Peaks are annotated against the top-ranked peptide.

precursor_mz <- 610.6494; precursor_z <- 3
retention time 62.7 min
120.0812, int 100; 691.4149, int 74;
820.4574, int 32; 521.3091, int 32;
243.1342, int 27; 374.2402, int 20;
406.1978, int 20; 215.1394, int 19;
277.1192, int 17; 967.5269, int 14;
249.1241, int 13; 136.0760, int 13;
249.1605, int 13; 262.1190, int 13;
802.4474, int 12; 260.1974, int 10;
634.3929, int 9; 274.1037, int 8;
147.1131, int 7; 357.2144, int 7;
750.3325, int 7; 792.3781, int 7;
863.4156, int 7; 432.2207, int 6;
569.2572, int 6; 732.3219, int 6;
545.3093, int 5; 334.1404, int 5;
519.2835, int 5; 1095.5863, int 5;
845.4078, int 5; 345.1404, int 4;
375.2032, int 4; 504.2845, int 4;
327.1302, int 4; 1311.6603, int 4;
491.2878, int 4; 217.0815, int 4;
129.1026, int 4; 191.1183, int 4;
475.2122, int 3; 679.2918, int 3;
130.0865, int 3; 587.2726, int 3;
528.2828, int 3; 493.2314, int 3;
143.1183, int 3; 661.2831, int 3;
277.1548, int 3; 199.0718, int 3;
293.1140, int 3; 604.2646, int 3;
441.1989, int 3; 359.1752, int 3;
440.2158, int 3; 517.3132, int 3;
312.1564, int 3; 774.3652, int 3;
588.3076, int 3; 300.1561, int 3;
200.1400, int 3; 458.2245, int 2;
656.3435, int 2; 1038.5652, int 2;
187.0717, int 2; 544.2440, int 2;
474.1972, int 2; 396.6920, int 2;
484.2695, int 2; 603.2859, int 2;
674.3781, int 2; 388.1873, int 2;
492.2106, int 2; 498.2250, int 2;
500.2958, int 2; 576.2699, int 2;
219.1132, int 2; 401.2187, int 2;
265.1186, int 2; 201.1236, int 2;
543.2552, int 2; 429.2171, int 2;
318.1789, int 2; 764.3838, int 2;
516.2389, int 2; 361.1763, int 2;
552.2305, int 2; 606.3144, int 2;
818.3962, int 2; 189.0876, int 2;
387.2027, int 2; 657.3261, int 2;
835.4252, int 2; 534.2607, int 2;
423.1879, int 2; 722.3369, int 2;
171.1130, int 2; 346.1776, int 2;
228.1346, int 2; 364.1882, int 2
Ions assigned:
120.0812	Imm-F
129.1026	y1-18
130.0865	y1-17
136.0760	Imm-Y
143.1183	int. GL-28
147.1131	y1
171.1130	int. GL
187.0717	int. EG
189.0876	int. SE-28
191.1183	int. AF-28
199.0718	int. SE-18
200.1400	int. NL-28
201.1236	int. IS
215.1394	a2
217.0815	int. SE
219.1132	int. AF
228.1346	int. NL
243.1342	b2
249.1241	int. FE-28
249.1605	int. YI-28
260.1974	y2
262.1190	int. FN
265.1186	int. EY-28
274.1037	int. SEG
277.1192	int. FE
277.1548	int. YI
293.1140	int. EY
300.1561	int. EGL
318.1789	int. GLF
334.1404	int. FEG
345.1404	int. SEGA
346.1776	int. YIS-18
357.2144	y3-17
364.1882	int. YIS
374.2402	y3
375.2032	int. LFN
388.1873	b3-18
406.1978	b3
484.2695	y8^2
491.2878	a4
493.2314	int. EYIS
504.2845	y4-17
519.2835	b4
521.3091	y4
588.3076	b5-18
606.3144	b5
634.3929	y5
691.4149	y6
764.3838	a7
774.3652	b7-18
792.3781	b7
802.4474	y7-18
820.4574	y7
835.4252	a8
845.4078	b8-18
863.4156	b8
967.5269	y8
1038.5652	y9
1095.5863	y10
1311.6603	y12
Possible identities:
  LEYISEGAFEGLFNLK, confident
Modified residues: none
Elemental formula: C86H128N18O26
Precursor mass error: +0.9 ppm
Share of listed intensity explained: 83%
Backbone bonds with an ion: 14 of 15
Source protein: Leucine-rich repeat-containing protein 4 (LRRC4, Q9HBW1)
Precursor neutral mass: 1828.926 Da
Stretches of unproven order: L1-E2

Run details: Taxon: Homo sapiens. enzyme=trypsin. The technique used to fragment the peptides was HCD.